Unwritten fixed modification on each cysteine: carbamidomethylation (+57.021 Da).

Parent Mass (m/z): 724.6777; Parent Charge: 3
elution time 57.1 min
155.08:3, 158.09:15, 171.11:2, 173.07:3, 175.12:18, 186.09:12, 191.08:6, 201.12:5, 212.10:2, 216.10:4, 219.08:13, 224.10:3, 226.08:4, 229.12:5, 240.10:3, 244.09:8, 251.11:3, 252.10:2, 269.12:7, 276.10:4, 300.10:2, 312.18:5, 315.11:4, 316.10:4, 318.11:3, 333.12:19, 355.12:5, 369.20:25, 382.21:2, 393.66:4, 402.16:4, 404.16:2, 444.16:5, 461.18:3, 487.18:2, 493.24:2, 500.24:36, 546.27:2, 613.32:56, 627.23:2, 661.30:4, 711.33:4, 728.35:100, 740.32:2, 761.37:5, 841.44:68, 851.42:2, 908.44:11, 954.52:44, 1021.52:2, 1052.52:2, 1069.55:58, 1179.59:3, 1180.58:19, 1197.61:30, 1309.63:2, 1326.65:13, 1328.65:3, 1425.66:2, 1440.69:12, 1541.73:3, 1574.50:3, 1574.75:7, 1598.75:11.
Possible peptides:
- NAM(ox)AGLGTNEQDLIDIMGHR | very high, 99%
Mods: oxidation on M3; Molecular formula: C88H146N28O32S2; Calculated mass: 2171.0099 Da; Mass error: +0.6 ppm; Share of listed intensity explained: 89%; Bonds covered: 18 of 19; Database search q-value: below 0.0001; Protein's organism: Schistosoma mansoni; Precursor neutral mass: 2171.011 Da
Annotated peaks: a(2) 158.09, internal GL 171.11, y(1) 175.12, b(2) 186.09, internal AM(ox)-CO 191.08, internal DL-CO 201.12, internal TN 216.10, internal AM(ox) 219.08, internal NE-H2O 226.08, internal DL 229.12, internal NE 244.09, b(3)-CH4SO 269.12, internal M(ox)AG 276.10, y(2) 312.18, b(3)-H2O 315.11, b(3)-NH3 316.10, b(3) 333.12, y(3) 369.20, internal GTNE 402.16, b(4) 404.16, b(5)-NH3 444.16, b(5) 461.18, internal NEQD 487.18, y(4) 500.24, y(5) 613.32, y(6)-NH3 711.33, y(6) 728.35, y(7) 841.44, y(8) 954.52, y(9)-NH3 1052.52, y(9) 1069.55, y(10)-H2O 1179.59, y(10)-NH3 1180.58, y(10) 1197.61, y(11)-NH3 1309.63, y(11) 1326.65, y(12) 1440.69, y(13) 1541.73, y(14) 1598.75

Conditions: This sample is of Schistosoma mansoni origin. Conditions of this sample: material: esophageal fragment; time: adult, 45 days after mouse infection. Peptides were generated by digestion with trypsin.